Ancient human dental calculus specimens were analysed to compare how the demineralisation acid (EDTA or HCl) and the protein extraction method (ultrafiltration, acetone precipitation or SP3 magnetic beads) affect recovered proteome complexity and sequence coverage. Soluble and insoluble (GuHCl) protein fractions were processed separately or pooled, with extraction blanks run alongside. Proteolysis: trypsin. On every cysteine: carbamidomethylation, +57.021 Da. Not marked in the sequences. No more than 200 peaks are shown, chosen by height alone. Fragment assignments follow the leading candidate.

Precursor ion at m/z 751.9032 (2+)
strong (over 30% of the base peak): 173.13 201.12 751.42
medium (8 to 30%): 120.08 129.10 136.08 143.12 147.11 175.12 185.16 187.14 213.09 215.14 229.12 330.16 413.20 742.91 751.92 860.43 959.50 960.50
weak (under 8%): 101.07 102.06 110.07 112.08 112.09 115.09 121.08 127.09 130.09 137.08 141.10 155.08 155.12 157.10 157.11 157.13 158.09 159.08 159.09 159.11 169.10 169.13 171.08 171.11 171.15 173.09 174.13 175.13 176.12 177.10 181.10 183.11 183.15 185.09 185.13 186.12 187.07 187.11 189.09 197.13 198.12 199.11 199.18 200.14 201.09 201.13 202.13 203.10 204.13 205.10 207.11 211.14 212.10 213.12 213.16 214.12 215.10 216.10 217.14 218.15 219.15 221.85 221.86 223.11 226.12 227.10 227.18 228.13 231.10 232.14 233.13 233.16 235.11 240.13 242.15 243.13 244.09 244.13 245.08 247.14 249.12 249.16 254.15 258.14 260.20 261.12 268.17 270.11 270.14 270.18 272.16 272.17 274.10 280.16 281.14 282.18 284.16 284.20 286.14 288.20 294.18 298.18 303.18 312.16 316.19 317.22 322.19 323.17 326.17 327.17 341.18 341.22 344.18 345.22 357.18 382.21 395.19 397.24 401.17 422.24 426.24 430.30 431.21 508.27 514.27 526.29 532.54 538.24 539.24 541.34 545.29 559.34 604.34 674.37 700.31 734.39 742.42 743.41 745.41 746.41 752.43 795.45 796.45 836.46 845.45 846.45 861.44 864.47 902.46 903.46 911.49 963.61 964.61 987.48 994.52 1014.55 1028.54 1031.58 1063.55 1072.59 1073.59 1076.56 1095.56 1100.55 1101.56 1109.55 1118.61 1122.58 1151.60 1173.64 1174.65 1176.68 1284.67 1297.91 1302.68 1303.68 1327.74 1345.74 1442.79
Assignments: Imm-E = 102.06, y1-H2O = 129.10, y1-NH3 = 130.09, y1 = 147.11, a2 = 173.13, a2 isotope = 174.13, b2-H2O = 183.11, b2 = 201.12, b2 isotope = 202.13, y2 = 260.20, int. LGI = 284.20, int. VDA = 286.14, b3-H2O = 312.16, y3 = 317.22, int. Q[Deamidated]TI-H2O = 326.17, int. Q[Deamidated]TI-H2O isotope = 327.17, b3 = 330.16, int. Q[Deamidated]TI = 344.18, int. VDAD = 401.17, b4-H2O = 413.20, y4 = 430.30, b4 = 431.21, b5-H2O = 526.29, y5-H2O = 541.34, y5 = 559.34, y6 = 674.37, y7 = 745.41, y7 isotope = 746.41, y8 = 860.43, y8 isotope = 861.44, y9 = 959.50, y9 isotope = 960.50, y10 = 1072.59, y10 isotope = 1073.59, y11 = 1173.64, y11 isotope = 1174.65, y12-H2O = 1284.67, y12 = 1302.68, y12 isotope = 1303.68
Candidate sequences:
#1 TVQ[Deamidated]TIVDADELGIK (very strong)
Molecular formula: C65H111N15O25 | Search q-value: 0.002 | Neutral mass: 1501.792 Da | Order taken from the database: T1-V2